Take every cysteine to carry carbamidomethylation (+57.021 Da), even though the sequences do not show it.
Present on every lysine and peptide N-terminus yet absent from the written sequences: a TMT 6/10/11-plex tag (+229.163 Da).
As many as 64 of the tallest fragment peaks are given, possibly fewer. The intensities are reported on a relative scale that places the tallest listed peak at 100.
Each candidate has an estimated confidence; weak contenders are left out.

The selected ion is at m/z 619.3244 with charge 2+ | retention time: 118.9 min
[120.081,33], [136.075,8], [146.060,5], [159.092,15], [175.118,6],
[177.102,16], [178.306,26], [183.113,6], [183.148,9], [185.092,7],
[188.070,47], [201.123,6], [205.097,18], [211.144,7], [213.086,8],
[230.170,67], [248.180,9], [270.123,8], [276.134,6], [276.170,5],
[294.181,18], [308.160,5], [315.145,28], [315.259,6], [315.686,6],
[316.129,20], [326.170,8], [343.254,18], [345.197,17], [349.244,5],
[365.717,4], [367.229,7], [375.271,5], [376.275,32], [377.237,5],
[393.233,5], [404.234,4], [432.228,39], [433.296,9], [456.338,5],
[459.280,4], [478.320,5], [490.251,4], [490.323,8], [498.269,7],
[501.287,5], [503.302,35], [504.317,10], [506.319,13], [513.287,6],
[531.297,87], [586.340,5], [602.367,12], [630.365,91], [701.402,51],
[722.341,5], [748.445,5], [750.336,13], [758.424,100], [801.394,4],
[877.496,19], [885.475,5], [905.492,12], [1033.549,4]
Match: DSVVAGFQW (99%)
PTMs: only the fixed ones | Calculated monoisotopic mass: 1236.6342 Da | Precursor mass error: +0.1 ppm | Share of listed intensity explained: 62% | Bonds covered: 8 of 8 | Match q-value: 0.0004 | Protein match: Elongation factor 2 (Eef2, P58252) | Position in protein: 677-685 | Organism: Mus musculus | Observed mass: 1236.634 Da
Matched peaks: 120.081 is immonium F, 159.092 is immonium W, 205.097 is y1, 230.170 is intact tag, 276.134 is internal-FQ, 315.145 is y2-18, 316.129 is y2-17, 345.197 is b1, 404.234 is a2, 432.228 is b2, 503.302 is a3, 513.287 is b3-18, 531.297 is b3, 602.367 is a4, 630.365 is b4, 701.402 is b5, 758.424 is b6, 877.496 is a7, 905.492 is b7, 1033.549 is b8

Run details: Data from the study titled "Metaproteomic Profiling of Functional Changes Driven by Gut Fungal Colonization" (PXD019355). The sample comes from Mus musculus. Experimental condition: material: jejunal tissue. Proteins were cut into peptides with trypsin. Fragment spectra were generated by HCD and measured on Orbitrap Fusion Lumos.